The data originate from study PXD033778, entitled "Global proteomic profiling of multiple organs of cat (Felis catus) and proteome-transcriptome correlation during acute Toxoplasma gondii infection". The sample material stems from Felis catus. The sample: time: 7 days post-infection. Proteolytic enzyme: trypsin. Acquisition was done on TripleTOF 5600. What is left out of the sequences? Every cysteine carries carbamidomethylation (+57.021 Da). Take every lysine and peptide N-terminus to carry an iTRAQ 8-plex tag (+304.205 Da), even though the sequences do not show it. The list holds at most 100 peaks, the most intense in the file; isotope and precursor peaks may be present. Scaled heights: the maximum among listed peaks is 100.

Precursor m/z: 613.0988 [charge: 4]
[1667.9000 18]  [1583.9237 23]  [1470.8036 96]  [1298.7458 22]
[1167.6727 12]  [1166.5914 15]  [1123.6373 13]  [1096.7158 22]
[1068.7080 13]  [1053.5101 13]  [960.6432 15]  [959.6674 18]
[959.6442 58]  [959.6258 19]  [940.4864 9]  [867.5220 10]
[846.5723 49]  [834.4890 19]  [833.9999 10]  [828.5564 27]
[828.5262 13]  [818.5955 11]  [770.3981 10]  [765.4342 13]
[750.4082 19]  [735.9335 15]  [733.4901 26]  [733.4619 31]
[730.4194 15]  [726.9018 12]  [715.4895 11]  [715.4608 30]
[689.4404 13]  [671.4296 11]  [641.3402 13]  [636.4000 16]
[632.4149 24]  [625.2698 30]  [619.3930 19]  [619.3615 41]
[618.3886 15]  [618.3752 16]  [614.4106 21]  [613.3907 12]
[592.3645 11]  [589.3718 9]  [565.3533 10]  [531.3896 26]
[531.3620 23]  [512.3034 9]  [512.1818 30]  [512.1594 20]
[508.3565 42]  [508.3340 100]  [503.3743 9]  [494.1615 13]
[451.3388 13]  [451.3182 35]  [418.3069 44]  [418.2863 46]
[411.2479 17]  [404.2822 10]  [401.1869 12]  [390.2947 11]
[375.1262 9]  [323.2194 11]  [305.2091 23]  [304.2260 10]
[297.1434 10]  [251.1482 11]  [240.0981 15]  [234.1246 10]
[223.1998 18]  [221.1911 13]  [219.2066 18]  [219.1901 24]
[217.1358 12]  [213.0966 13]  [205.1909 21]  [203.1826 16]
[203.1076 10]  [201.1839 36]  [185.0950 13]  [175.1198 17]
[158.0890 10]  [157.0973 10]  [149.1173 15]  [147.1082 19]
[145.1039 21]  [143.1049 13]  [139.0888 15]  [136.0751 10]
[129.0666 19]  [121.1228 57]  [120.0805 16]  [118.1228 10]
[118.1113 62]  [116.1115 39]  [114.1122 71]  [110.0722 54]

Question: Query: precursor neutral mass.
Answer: It comes to 2448.366 Da, via (m/z − 1.00728) × 4.

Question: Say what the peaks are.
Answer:
451.3182  y1
508.3340  y2
636.4000  y3
765.4342  y4
531.3896  b2
733.4901  b4
846.5723  b5
959.6442  b6
1096.7158  b7
592.3645  b8++
1298.7458  b9
1470.8036  b11
1583.9237  b12
618.3886  y3-H2O
619.3615  y3-NH3
715.4608  b4-H2O
828.5564  b5-H2O
726.9018  b11-H2O++
390.2947  a1
1068.7080  a7
110.0722  imm. H
114.1122  reporter ion
116.1115  reporter ion
118.1113  reporter ion
118.1228  reporter ion
121.1228  reporter ion
960.6432  b6 isotope

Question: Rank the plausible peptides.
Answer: LLTTILHSDGDLTEQGK
Estimated confidence: 99%

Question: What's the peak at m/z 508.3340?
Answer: The signal at m/z 508.3340 is annotated y2: the last 2 residues (GK), charge 1+.

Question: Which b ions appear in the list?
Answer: b2, b4, b5, b6, b7, b8, b9, b11 and b12.

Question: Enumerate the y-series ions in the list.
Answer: y1, y2, y3 and y4.

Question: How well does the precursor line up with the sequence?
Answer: -1.0 ppm, based on a calculated m/z of 613.0994.